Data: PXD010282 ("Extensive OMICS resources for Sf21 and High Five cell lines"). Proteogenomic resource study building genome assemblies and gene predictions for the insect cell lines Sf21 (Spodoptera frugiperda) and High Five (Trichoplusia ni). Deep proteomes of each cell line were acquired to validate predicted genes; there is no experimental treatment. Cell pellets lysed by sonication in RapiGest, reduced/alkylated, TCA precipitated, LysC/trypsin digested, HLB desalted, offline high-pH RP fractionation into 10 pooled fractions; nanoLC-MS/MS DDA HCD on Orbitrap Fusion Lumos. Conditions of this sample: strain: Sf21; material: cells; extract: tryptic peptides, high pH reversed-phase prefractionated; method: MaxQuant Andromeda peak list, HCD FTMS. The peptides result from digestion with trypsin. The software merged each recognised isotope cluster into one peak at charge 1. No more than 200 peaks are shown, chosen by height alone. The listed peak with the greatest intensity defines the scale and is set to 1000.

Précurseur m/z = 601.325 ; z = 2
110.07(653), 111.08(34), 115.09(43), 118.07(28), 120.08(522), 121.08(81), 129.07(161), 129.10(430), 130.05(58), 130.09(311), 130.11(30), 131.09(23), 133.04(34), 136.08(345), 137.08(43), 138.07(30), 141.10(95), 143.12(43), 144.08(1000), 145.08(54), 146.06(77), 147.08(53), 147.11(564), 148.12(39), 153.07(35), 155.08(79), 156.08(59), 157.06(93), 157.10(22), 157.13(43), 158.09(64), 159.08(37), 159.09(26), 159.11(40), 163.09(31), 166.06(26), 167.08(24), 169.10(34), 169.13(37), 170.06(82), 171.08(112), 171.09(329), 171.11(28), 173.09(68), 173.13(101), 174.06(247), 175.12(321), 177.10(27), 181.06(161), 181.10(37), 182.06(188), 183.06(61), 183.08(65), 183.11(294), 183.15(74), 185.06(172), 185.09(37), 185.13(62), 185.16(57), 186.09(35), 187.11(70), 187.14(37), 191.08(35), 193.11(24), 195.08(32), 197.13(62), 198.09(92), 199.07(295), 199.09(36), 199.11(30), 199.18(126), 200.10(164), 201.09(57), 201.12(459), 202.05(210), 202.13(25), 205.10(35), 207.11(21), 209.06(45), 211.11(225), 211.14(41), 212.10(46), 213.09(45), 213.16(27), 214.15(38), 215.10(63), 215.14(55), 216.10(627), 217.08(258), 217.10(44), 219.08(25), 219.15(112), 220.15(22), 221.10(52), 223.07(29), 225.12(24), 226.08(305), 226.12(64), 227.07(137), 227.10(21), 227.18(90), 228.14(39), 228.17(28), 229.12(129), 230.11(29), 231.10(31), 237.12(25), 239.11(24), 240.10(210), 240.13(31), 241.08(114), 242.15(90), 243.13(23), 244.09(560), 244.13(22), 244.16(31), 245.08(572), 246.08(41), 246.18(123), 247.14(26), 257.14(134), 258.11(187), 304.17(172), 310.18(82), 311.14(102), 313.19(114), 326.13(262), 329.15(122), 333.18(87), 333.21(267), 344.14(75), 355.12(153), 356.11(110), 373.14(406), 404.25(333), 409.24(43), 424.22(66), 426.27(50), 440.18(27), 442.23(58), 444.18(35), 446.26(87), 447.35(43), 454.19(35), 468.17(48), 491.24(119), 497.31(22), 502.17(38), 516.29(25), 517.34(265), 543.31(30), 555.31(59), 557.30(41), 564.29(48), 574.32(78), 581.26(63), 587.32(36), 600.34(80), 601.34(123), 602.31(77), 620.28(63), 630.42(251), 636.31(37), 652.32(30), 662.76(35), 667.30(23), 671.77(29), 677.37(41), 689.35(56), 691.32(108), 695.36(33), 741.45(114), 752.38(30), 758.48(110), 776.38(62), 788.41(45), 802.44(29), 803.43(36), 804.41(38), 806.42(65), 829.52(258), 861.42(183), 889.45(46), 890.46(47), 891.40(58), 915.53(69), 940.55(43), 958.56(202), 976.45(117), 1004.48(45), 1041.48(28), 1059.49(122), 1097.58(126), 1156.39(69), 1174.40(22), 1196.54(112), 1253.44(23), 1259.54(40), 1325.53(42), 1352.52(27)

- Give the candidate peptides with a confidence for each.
  NEEAQLLASVK [firm, 99%]

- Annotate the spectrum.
  129.10	y1-H2O
130.09	y1-NH3
130.11	y1-H2O iso1
131.09	y1-NH3 iso1
147.11	y1
148.12	y1 iso1
216.10	a2
217.10	a2 iso1
226.08	b2-H2O
227.07	b2-NH3
228.17	y2-H2O
244.09	b2
246.18	y2
311.14	int EAQ-H2O
313.19	int AQL
329.15	int EAQ
333.21	y3
355.12	b3-H2O
356.11	b3-NH3
373.14	b3
404.25	y4
426.27	int AQLL
442.23	int EAQL
444.18	b4
517.34	y5
630.42	y6
741.45	y7-NH3
758.48	y7
829.52	y8
940.55	y9-H2O
958.56	y9

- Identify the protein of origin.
  Uncharacterized protein LOC118272703 (LOC118272703, A0A9R0EN60, Spodoptera frugiperda), residues 100 to 110.